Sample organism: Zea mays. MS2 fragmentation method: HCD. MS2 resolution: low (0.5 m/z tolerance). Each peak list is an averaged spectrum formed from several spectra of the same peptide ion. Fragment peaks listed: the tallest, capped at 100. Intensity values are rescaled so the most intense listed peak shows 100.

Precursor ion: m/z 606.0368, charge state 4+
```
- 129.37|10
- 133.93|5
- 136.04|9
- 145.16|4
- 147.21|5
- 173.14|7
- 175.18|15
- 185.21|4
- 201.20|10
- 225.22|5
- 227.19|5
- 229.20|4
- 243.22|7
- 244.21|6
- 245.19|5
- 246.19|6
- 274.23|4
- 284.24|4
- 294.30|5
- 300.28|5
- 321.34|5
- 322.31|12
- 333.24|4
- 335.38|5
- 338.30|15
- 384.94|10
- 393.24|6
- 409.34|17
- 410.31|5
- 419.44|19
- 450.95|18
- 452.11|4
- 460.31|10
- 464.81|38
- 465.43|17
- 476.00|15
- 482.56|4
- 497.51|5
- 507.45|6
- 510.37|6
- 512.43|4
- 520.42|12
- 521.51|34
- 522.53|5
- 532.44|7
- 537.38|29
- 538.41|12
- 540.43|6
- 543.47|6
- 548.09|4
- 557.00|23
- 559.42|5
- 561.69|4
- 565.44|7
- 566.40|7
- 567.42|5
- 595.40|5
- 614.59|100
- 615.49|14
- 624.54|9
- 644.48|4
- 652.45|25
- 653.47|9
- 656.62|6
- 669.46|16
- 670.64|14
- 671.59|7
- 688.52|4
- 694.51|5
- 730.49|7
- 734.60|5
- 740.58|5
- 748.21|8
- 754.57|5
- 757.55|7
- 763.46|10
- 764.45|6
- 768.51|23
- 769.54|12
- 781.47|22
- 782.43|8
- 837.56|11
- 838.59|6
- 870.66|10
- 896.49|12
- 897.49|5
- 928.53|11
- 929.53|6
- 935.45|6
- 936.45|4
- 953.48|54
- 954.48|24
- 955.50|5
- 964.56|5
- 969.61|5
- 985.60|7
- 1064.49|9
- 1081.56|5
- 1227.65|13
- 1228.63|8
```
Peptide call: HRVFEVC[Carbamidomethyl]LADLQGDEDQAYR, confident
Modified residues: carbamidomethylation on C7 | Chemical formula: C103H157N31O35S | Monoisotopic mass: 2420.1179 Da | Share of listed intensity explained: 58% | Cleavages seen: 18 of 19 | Order taken from the database: H1-R2
Peak labels: imm(Y) 136.04; y1 175.18; b2 294.30; y2 338.30; b6++ 384.94; b3 393.24; y3 409.34; y3 iso1 410.31; b7++ 464.81; y4-NH3 520.42; b8++ 521.51; y4 537.38; y4 iso1 538.41; b4 540.43; b9++ 557.00; b10++ 614.59; y5 652.45; y5 iso1 653.47; b5 669.46; b13++ or y6-H2O 763.46; b6 768.51; b6 iso1 769.54; y6 781.47; y6 iso1 782.43; y7 896.49; y7 iso1 897.49; b7 928.53; b7 iso1 929.53; y8-H2O 935.45; y8 953.48; y8 iso1 954.48; y9-NH3 or y18++ 1064.49; y9 1081.56; b10 1227.65; b10 iso1 1228.63